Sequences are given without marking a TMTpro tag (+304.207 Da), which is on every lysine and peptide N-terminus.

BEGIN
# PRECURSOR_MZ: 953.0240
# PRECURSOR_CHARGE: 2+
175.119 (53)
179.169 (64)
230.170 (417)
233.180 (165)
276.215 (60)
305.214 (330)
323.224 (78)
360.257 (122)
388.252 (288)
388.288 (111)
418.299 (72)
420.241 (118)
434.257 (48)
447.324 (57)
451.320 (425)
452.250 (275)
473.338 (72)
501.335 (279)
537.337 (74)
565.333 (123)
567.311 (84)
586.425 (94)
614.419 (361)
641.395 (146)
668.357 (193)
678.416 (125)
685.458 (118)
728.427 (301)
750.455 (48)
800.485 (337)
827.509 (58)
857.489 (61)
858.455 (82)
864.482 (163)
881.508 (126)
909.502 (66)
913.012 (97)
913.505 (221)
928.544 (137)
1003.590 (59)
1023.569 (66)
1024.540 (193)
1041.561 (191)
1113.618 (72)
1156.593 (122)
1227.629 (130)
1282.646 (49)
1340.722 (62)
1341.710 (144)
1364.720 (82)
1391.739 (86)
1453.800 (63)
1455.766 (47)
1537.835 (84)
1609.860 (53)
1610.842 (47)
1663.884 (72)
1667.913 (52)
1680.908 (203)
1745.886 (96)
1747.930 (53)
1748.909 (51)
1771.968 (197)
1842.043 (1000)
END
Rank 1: M[+15.9949]LLADQGQSW[+3.9949]K [90%]
Mods: oxidation on M1 and oxidation to kynurenine on W10; Monoisotopic mass: 1904.0323 Da; Error: +0.6 ppm; Share of listed intensity explained: 46%; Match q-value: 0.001; Precursor neutral mass: 1904.033 Da; Residues the ladder does not order: G7-Q8
Labelled peaks: 305.214 intact tag, 451.320 y1+, 452.250 b1+, 501.335 b2-CH4SO+, 537.337 a2+, 565.333 b2+, 614.419 b3-CH4SO+, 641.395 y2+, 678.416 b3+, 685.458 b4-CH4SO+, 728.427 y3+, 800.485 b5-CH4SO+, 864.482 b5+, 913.505 y5+, 928.544 b6-CH4SO+, 1024.540 y6-NH3+, 1041.561 y6+, 1113.618 b8-CH4SO+, 1156.593 y7+, 1227.629 y8+, 1340.722 y9+, 1453.800 y10+

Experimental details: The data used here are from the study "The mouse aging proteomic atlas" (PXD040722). The sample comes from Mus musculus. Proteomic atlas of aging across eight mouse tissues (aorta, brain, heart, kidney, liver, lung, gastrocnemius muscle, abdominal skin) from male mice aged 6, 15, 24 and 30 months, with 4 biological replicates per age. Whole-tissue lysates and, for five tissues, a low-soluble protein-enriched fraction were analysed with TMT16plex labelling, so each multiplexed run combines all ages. Sample details: strain: C57BL/6J; genotype: wild type; mixed in run: ages 6, 15, 24 and 30 months. Protease: trypsin. The instrument used was Orbitrap Fusion Lumos.